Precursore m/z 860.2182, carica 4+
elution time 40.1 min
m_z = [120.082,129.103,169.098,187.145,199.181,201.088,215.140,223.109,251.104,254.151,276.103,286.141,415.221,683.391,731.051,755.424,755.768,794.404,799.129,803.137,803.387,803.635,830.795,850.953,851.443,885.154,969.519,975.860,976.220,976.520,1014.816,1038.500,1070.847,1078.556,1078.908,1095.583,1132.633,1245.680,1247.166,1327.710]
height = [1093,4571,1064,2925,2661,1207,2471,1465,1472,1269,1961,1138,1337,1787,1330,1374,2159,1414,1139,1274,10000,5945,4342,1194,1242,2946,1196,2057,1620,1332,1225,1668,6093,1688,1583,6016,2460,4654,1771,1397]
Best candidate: TIAEVGTLYPEPMAEAQKRLDSLIKPPGSLGR
Estimated probability: 0.60
Competing matches: something unlisted [0.40]
Observed mass: 3436.844 Da
Peak annotations:
a2 187.145
b2 215.140
int. EVG 286.141
b4 415.221
y7 683.391
y21 3+ 755.424
y23 3+ 830.795
y24 3+ 885.154
y21 2+ 1132.633
y23 2+ 1245.680

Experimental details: The material is from Desulfofundulus sp. TPOSR. The sample: strain: TPOSR (DSM 110707); genome: GCF_011393055.1; material: cells; treatment: lactate (20 mM) as electron donor; time: mid-exponential phase. The sample was digested using trypsin. Instrument and fragmentation method: Orbitrap Exploris 480, HCD.